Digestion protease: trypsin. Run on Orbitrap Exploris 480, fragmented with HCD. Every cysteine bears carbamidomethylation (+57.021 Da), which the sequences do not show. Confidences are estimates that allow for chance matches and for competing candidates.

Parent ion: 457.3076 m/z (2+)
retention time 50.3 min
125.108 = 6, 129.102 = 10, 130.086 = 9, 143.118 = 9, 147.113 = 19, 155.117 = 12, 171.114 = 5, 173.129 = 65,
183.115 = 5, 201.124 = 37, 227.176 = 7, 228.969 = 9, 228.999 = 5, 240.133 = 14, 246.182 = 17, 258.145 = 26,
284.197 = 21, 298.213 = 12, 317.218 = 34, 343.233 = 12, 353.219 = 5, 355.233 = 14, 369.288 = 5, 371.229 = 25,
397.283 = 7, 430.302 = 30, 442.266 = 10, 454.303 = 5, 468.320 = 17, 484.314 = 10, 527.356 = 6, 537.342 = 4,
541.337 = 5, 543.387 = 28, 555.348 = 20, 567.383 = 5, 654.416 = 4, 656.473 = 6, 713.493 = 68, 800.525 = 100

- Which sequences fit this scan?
  LSGLLIAVK
Conf.: 99%
Not ruled out: -

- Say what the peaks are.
  147.113 -> y1, 246.182 -> y2, 317.218 -> y3, 430.302 -> y4, 543.387 -> y5, 656.473 -> y6, 713.493 -> y7, 800.525 -> y8, 201.124 -> b2, 258.145 -> b3, 371.229 -> b4, 484.314 -> b5, 129.102 -> y1-18, 130.086 -> y1-17, 183.115 -> b2-18, 240.133 -> b3-18, 353.219 -> b4-18, 173.129 -> a2, 343.233 -> a4, 143.118 -> internal GL-28, 171.114 -> internal GL, 227.176 -> internal LL, 284.197 -> internal GLL, 298.213 -> internal LIA, 397.283 -> internal GLLI

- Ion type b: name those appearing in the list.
  b2, b3, b4 and b5.

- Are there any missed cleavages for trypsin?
  No site was missed.

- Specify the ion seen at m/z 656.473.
  The peak at m/z 656.473 is assigned to y6, which represents the last 6 residues (LLIAVK), charge 1+.